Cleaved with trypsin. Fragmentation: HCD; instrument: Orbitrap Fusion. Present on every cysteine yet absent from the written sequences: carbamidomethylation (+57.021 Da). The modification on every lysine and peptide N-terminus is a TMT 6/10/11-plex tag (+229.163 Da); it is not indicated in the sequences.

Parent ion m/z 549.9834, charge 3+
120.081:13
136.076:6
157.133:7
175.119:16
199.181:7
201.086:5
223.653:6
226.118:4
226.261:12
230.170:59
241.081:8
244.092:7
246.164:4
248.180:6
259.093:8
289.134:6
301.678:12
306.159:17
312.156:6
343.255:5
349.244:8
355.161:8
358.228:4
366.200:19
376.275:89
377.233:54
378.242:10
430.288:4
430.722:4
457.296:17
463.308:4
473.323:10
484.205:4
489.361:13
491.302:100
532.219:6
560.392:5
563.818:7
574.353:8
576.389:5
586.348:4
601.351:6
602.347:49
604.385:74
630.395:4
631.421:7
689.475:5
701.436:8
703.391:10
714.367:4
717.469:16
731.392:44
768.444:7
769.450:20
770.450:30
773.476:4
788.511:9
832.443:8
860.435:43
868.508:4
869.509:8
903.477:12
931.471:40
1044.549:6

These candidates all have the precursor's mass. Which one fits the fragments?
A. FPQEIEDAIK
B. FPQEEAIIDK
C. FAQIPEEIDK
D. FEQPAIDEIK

FPQEEAIIDK, choice B.

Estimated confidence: 0.99
Peaks accounted for: 120.081 = imm F, 201.086 = int. EA, 226.118 = int. PQ, 230.170 = intact tag, 241.081 = int. EE-H2O, 259.093 = int. EE, 349.244 = a1, 355.161 = int. PQE, 376.275 = y1, 377.233 = b1, 484.205 = int. PQEE, 491.302 = y2, 574.353 = a3, 602.347 = b3, 604.385 = y3, 703.391 = a4, 714.367 = b4-NH3, 717.469 = y4, 731.392 = b4, 788.511 = y5, 832.443 = a5, 860.435 = b5, 903.477 = a6, 931.471 = b6, 1044.549 = b7